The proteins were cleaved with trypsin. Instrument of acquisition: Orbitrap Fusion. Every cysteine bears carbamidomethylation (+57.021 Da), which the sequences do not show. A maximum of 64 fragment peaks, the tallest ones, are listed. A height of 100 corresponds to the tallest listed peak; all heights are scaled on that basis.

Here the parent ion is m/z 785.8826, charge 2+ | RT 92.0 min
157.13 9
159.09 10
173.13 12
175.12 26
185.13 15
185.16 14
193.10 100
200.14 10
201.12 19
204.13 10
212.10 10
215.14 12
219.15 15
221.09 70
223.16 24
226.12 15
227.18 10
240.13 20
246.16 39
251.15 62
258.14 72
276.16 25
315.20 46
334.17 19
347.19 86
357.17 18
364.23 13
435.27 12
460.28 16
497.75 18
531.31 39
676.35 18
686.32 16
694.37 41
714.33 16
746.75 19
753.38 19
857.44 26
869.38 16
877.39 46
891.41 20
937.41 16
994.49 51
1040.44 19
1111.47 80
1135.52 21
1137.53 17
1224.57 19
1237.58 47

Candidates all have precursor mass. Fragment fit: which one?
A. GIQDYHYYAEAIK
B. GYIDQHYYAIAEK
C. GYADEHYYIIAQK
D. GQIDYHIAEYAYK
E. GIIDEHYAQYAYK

GYIDQHYYAIAEK, listed as B. The b and y ions that match come to 10 for A, 16 for B, 1 for C, 4 for D and 0 for E.

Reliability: 0.99
Peak assignments:
m/z 157.13: internal AI-28
m/z 185.13: internal AI
m/z 193.10: a2
m/z 221.09: b2
m/z 258.14: y2-18
m/z 276.16: y2
m/z 334.17: b3
m/z 347.19: y3
m/z 357.17: internal IDQ
m/z 460.28: y4
m/z 497.75: y8^2
m/z 531.31: y5
m/z 694.37: y6
m/z 714.33: b6
m/z 857.44: y7
m/z 877.39: b7
m/z 994.49: y8
m/z 1040.44: b8
m/z 1111.47: b9
m/z 1224.57: b10
m/z 1237.58: y10